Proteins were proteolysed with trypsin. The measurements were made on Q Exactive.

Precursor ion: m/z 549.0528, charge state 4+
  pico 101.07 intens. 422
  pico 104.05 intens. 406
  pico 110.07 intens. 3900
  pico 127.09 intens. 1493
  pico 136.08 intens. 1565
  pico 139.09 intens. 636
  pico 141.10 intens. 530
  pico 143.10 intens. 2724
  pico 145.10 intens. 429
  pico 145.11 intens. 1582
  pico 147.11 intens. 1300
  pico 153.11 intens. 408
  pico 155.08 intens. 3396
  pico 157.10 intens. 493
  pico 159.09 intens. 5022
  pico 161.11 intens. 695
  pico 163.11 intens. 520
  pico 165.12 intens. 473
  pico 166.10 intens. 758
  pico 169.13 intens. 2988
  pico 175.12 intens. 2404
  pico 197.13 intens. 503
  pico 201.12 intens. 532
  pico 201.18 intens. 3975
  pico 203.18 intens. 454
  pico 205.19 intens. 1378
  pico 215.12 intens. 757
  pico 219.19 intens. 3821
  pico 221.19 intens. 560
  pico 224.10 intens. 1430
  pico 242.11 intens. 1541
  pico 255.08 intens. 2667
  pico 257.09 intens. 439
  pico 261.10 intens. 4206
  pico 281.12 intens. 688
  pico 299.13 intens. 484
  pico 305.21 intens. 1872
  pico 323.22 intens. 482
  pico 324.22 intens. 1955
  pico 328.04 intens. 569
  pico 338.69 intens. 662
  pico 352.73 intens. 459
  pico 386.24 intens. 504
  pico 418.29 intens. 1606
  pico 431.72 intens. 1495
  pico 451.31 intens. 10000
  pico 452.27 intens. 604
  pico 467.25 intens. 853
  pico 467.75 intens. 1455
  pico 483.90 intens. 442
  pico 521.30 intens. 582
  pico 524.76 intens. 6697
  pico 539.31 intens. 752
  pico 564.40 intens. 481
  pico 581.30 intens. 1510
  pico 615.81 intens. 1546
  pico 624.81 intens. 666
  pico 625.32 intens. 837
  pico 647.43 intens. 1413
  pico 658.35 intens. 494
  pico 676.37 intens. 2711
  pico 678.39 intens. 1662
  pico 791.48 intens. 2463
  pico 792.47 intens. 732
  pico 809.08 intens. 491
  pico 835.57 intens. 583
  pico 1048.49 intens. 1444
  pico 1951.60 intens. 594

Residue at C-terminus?
Lysine, i.e. K.

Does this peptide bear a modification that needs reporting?
Affirmative: an iTRAQ 8-plex tag on the N-terminus and an iTRAQ 8-plex tag on K15.

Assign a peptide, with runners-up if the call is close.
[iTRAQ8plex]-FSHWADLSPGSGPVK[iTRAQ8plex]
Posterior probability: 99%

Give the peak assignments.
- imm H, 110.07
- imm W, 159.09
- internal-SPG-H2O, 224.10
- internal-SPG, 242.11
- internal-PGSG, 299.13
- cleaved tag, 305.21
- y3^2, 324.22
- b3^2, 338.69
- y4^2, 352.73
- b4^2, 431.72
- y1, 451.31
- b1, 452.27
- b5^2, 467.25
- b2-H2O, 521.30
- b6^2, 524.76
- b2, 539.31
- b7^2, 581.30
- b8-H2O^2, 615.81
- b8^2, 624.81
- b8^2+i, 625.32
- y3, 647.43
- b3-H2O, 658.35
- b3, 676.37
- y5, 791.48
- b6, 1048.49

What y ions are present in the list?
y1, y3, y4 and y5.

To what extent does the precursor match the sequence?
Error in ppm: -0.9 (calculated m/z 549.0533).

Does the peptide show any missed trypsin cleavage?
Count: 0.

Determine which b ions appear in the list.
b1, b2, b3, b4, b5, b6, b7 and b8.